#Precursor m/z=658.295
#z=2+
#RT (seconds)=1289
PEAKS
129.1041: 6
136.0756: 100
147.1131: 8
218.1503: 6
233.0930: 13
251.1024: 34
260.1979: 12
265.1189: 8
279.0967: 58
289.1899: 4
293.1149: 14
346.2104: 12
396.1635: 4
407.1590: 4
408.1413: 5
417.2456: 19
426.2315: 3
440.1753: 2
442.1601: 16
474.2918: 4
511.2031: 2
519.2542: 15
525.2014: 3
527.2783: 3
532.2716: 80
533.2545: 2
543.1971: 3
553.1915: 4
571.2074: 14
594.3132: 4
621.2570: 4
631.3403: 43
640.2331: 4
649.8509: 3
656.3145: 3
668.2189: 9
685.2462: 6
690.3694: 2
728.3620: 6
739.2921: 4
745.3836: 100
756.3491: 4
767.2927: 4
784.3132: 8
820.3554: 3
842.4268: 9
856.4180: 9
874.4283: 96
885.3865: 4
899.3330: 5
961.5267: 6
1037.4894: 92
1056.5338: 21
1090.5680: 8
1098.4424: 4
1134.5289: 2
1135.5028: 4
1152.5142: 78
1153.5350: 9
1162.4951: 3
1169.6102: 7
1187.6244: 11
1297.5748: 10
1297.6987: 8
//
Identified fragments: 147.1131 [y1+ +K], 218.1503 [y2+ +A], 289.1899 [y3+ +A], 346.2104 [y4+ +G], 417.2456 [y5+ +A], 532.2716 [y6+ +D], 631.3403 [y7+ +V], 745.3836 [y8+ +N], 874.4283 [y9+ +E], 1037.4894 [y10+ +Y], 519.2542 [y10++], 1152.5142 [y11+ +D], 279.0967 [b2+ +YD], 442.1601 [b3+ +Y], 571.2074 [b4+ +E], 685.2462 [b5+ +N], 784.3132 [b6+ +V], 899.3330 [b7+ +D], 1098.4424 [b10+ +AGA], 728.3620 [y8-NH3+], 856.4180 [y9-H2O+], 1135.5028 [y11-NH3+], 553.1915 [b4-H2O+], 668.2189 [b5-NH3+], 767.2927 [b6-NH3+], 251.1024 [a2+], 265.1189 [internal YE-CO], 293.1149 [internal YE], 407.1590 [internal YEN], 408.1413 [internal DYE], 136.0756 [Imm-Y]
Ranking: {"YDYENVDAGAAK": "99%"}
Theoretical neutral mass: 1314.5728 Da
Bonds covered: 11 of 11
Protein match: phosphoglucomutase (alpha-D-glucose-1,6-bisphosphate-dependent) (CEY00_Acc28398, A0A2R6PGP8)
Protein's organism: Actinidia chinensis
Further peaks fit a co-eluting peptide: KPEATVTDVDLK (2+), giving 260.1979 [y2+], 426.2315 [b4+], 474.2918 [y4+], 527.2783 [b5+], 690.3694 [y6+], 842.4268 [b8+], 1090.5680 [y10+], 1169.6102 [b11+]

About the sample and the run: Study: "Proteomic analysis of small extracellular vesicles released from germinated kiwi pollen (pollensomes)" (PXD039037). The sample derives from Actinidia chinensis. Extracellular vesicles (pollensomes) were isolated from the medium of kiwi pollen germinated in vitro and profiled by proteomics. The aim was to characterise the vesicle proteome and its markers such as ALIX homolog. EVs pelleted by ultracentrifugation (100000 g) from germination medium, lysed in RIPA, S-trap trypsin digestion, RP-HPLC (C18 microflow) on TripleTOF 6600+, data-dependent acquisition (Top 30). enzyme=trypsin. Tandem mass spectra were obtained on TripleTOF 6600.